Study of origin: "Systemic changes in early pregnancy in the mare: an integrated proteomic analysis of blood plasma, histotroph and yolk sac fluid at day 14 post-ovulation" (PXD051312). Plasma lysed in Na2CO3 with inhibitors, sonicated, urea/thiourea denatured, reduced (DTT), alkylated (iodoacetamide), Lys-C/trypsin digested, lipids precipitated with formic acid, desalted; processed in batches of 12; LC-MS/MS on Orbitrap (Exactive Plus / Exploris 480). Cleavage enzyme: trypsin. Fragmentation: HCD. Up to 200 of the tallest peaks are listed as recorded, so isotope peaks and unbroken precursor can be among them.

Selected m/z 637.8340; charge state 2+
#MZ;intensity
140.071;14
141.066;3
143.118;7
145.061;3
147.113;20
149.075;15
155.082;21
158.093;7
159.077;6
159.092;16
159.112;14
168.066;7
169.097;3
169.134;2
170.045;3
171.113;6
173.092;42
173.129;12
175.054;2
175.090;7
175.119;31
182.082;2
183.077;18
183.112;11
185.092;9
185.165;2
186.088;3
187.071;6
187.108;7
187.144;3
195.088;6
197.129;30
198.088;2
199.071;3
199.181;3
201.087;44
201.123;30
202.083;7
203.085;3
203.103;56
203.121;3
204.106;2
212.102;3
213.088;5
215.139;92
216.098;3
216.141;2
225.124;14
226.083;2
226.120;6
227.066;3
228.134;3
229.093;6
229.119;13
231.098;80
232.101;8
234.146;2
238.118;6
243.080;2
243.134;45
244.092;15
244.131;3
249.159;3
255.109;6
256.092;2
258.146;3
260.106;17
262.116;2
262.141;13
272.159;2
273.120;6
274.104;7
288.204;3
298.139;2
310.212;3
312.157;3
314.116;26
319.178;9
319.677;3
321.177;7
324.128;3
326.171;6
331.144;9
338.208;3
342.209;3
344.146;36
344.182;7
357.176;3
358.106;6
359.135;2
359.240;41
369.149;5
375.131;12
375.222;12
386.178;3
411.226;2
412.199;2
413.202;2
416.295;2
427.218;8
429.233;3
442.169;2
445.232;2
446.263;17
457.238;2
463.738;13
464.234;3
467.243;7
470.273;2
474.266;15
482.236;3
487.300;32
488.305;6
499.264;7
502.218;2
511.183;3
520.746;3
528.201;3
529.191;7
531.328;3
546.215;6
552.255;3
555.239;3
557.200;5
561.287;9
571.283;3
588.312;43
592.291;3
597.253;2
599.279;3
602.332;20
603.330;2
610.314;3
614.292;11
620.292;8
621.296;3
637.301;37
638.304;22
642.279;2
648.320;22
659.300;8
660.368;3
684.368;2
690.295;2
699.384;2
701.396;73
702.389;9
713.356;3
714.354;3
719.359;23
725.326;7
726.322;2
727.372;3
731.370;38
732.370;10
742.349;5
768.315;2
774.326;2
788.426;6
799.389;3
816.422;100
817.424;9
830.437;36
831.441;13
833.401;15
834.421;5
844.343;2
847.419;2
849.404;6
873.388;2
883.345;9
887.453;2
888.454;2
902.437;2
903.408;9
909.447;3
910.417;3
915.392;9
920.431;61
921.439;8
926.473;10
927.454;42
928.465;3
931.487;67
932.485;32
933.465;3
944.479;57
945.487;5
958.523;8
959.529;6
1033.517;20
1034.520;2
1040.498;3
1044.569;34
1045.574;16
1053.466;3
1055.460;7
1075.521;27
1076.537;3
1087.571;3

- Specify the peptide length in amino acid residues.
  Its length is 11 residues.

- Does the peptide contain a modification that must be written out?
  The answer is no.

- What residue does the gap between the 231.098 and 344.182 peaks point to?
  For a gap of 113.084, the match is leucine or isoleucine (L/I), with residue mass 113.084.

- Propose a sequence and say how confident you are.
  {"TEITVEDQLAR": "99%"}

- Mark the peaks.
  b2 (231.10), y8 (931.49), a2 (203.10), y3 (359.24), y6 (731.37), y7 (830.44), internal VED (344.15), y9 (1044.57), y4 (487.30), y8 isotope (932.49), y1 (175.12), y5 (602.33), y9 isotope (1045.57), y7 isotope (831.44), y6 isotope (732.37), b2 isotope (232.10), b4-H2O (427.22), b3 (344.18), y1-NH3 (158.09), y4 isotope (488.31), b3-H2O (326.17), b2-H2O (213.09), y6-H2O (713.36), internal DQL (357.18), y6-H2O isotope (714.35), y8-H2O++ (457.24), y5 isotope (603.33), a2 isotope (204.11), y4-NH3 (470.27), b4 (445.23)

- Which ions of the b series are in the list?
  b2, b3 and b4.